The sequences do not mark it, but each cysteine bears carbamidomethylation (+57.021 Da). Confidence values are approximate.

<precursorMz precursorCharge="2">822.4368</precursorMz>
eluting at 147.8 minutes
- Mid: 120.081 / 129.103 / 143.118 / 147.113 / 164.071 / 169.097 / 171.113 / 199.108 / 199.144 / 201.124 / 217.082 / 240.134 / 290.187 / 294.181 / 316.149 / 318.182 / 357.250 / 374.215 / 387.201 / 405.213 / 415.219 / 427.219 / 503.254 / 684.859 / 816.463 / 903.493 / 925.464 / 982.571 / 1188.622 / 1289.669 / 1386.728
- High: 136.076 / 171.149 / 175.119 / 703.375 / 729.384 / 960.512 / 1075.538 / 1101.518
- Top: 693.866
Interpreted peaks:
175.119: y1
374.215: y3
503.254: y4
703.375: y6
816.463: y7
903.493: y8
960.512: y9
1075.538: y10
1188.622: y11
1289.669: y12
1386.728: y13
693.866: y13(2+)
729.384: y14(2+)
684.859: y13-H2O(2+)
169.097: b2-H2O
240.134: b3-H2O
171.113: internal PT-CO
199.108: internal PT
201.124: internal SL
427.219: internal PTLD
Ranked matches:
1. VSAPTLDGSLSLEAQR (0.99)
Mods: none
Formula: C69H118N20O26
Calculated monoisotopic mass: 1642.8526 Da
Precursor error: +3.9 ppm
Explained intensity: 61%
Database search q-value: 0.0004
Observed mass: 1642.859 Da
Order not shown by the fragments: V1-S2, S11-L12, A14-Q15

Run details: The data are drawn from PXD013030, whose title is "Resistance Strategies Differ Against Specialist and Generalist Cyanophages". Conditions of this sample: organism: Synechococcus; treatment: cyanophage infection. Protease: trypsin. Peptides were fragmented with HCD and the spectra were recorded on Q Exactive.